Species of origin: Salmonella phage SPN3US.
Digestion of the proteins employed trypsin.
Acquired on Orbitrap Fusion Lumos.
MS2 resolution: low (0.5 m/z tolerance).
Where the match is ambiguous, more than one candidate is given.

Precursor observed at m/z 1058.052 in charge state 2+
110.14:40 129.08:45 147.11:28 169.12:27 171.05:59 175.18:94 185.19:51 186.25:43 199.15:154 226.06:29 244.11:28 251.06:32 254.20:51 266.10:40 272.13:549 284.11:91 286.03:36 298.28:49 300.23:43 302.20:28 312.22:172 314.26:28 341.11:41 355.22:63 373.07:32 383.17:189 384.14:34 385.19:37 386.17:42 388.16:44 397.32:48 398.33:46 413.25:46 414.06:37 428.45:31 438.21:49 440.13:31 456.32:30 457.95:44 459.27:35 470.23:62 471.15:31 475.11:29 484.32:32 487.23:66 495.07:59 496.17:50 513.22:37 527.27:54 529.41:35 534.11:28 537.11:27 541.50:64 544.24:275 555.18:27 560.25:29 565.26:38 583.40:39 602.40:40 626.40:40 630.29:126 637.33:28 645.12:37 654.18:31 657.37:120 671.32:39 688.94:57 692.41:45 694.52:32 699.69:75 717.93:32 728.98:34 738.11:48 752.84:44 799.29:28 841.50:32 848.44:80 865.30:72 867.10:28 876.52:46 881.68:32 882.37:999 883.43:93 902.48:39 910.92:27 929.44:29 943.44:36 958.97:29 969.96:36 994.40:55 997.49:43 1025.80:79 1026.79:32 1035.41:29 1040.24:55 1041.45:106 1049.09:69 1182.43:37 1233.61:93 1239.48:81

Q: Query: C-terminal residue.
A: Arginine, written R.

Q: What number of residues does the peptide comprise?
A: It has 23 residues.

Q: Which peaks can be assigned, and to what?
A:
- immonium H, 110.14
- a2, 171.05
- y1, 175.18
- b2, 199.15
- a3, 284.11
- b3, 312.22
- a4, 355.22
- b4, 383.17
- b4 isotope, 384.14
- y5-NH3, 470.23
- y5, 487.23
- y6-NH3, 527.27
- y6, 544.24
- a6, 583.40
- y7, 657.37
- a9, 848.44
- b9, 876.52
- y10, 882.37
- y10 isotope, 883.43
- y11, 997.49
- b13, 1233.61
- y14, 1239.48

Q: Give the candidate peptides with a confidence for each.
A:
1. VVIAIDAGHGGQDPGAIGPGGTR (very strong, 99%)

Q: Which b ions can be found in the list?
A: b2, b3, b4, b9 and b13.

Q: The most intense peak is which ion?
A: Identity of m/z 882.37: y10 - the last 10 residues (PGAIGPGGTR), charge 1+.

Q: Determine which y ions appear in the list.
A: y1, y5, y6, y7, y10, y11 and y14.

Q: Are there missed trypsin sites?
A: No missed cleavages.